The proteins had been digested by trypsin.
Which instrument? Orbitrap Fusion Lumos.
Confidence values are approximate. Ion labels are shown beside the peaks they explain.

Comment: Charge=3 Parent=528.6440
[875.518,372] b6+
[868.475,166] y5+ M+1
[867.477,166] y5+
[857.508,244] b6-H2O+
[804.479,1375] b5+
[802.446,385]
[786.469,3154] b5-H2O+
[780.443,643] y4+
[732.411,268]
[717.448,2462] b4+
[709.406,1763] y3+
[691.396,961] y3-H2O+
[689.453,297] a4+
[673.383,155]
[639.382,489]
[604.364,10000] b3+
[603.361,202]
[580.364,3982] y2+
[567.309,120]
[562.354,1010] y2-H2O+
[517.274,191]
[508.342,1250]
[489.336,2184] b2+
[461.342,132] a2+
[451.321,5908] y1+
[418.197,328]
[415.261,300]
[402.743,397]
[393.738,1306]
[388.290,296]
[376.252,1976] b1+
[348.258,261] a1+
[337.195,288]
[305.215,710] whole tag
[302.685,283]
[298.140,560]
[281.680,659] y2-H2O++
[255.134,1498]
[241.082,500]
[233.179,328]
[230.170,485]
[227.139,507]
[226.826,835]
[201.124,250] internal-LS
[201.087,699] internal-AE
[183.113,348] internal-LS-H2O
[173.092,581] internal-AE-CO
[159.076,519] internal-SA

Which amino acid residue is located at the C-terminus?
Lysine, written K.

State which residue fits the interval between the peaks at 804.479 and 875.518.
Between the peaks lies a gap of 71.039, matching alanine (A), for which the residue mass is 71.037.

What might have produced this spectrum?
[+304.2071]-ALDLSAEEK[+304.2071]
Conf.: very strong, 99%

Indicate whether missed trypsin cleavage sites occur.
Missed cleavages: none.